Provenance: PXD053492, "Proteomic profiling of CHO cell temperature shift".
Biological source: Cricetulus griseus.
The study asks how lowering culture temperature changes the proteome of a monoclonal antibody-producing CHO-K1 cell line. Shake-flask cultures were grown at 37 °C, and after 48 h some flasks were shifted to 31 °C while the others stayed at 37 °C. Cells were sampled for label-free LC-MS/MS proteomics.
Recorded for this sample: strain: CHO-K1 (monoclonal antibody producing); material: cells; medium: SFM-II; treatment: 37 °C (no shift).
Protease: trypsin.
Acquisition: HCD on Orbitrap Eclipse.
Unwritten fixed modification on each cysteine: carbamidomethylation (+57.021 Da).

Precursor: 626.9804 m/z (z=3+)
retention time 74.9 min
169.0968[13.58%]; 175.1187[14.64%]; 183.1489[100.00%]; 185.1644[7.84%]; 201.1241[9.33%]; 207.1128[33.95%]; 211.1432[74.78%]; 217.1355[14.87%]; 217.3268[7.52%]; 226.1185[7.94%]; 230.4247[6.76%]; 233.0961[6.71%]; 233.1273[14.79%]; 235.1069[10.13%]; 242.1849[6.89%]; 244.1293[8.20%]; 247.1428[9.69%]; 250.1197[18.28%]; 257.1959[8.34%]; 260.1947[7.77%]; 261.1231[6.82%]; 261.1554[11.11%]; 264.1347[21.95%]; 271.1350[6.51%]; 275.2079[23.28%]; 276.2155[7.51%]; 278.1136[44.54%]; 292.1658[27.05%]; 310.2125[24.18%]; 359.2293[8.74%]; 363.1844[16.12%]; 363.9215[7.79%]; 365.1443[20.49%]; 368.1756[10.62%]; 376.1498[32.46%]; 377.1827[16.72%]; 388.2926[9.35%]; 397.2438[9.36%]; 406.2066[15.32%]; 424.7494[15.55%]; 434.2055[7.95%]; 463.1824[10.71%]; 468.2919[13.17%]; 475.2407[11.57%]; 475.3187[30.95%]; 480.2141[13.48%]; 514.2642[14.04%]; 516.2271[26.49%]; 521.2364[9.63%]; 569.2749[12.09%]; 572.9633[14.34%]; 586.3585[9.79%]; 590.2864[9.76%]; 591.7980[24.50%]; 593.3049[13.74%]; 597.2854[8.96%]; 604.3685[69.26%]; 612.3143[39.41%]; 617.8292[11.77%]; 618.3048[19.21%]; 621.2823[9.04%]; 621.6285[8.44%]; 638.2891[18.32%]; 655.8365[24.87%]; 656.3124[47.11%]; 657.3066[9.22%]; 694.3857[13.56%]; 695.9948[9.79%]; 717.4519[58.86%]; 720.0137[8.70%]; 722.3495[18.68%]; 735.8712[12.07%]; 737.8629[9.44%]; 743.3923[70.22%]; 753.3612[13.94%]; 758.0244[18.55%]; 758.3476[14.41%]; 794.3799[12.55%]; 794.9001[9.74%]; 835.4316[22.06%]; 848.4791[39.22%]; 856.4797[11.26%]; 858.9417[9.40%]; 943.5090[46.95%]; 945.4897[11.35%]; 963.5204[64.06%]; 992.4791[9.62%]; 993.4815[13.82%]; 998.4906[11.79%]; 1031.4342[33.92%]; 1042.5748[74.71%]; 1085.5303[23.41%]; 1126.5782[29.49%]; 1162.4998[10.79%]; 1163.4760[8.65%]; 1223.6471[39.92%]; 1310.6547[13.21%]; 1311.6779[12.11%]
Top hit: YKNYSPYDMLESIKK - 99%
Mods: none
Formula: C86H131N19O26S
Theoretical neutral mass: 1877.9233 Da
Backbone bonds with an ion: 12 of 14
Protein: Annexin (Anxa2, A0A8C2QG32)
Position in protein: 232-246
Taxon: Cricetulus griseus
Precursor neutral mass: 1877.919 Da
Residues the ladder does not order: Y1-K2
Assigned peaks: 275.2079 = y2 +KK; 388.2926 = y3 +I; 475.3187 = y4 +S; 604.3685 = y5 +E; 717.4519 = y6 +L; 359.2293 = y6^2+; 848.4791 = y7 +M; 424.7494 = y7^2+; 963.5204 = y8 +D; 1126.5782 = y9 +Y; 1223.6471 = y10 +P; 612.3143 = y10^2+; 1310.6547 = y11 +S; 655.8365 = y11^2+; 794.3799 = y13^2+ +NY; 292.1658 = b2 +YK; 406.2066 = b3 +N; 569.2749 = b4 +Y; 656.3124 = b5 +S; 753.3612 = b6 +P; 377.1827 = b6^2+; 1031.4342 = b8 +YD; 516.2271 = b8^2+; 1162.4998 = b9 +M; 638.2891 = b10^2+ +L; 257.1959 = y2-H2O; 586.3585 = y5-H2O; 945.4897 = y8-H2O; 368.1756 = b6-H2O^2+; 365.1443 = internal NYS; 376.1498 = internal PYD; 463.1824 = internal SPYD